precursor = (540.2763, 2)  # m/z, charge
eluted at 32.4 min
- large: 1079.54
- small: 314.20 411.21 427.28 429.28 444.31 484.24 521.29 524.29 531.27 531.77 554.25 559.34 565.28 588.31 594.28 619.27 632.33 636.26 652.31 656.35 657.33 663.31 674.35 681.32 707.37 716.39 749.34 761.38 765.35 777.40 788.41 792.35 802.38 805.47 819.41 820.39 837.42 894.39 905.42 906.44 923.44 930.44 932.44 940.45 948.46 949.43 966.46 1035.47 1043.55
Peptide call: LEYDDLRR
Posterior probability: 0.99
Molecular formula: C46H74N14O16
Intensity explained: 75%
Cleavages seen: 7 of 7
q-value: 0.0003
Source protein: Desmoplakin (DSP, P15924)
Species: Homo sapiens
Observed mass: 1078.538 Da
Residues whose order the peaks leave open: none
What each peak is: {"444.31": "y3+", "559.34": "y4+", "674.35": "y5+", "837.42": "y6+", "966.46": "y7+", "749.34": "b6+", "905.42": "b7+", "314.20": "y2-NH3+", "427.28": "y3-NH3+", "656.35": "y5-H2O+", "657.33": "y5-NH3+", "819.41": "y6-H2O+", "820.39": "y6-NH3+", "948.46": "y7-H2O+", "949.43": "y7-NH3+", "531.27": "p-H2O++", "531.77": "p-NH3++", "1079.54": "p+"}

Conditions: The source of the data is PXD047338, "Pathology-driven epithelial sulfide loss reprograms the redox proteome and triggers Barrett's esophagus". The sample was sourced from Homo sapiens. Sample details: material: esophageal biopsy. Cleaved with trypsin. The spectra were recorded on timsTOF Pro 2.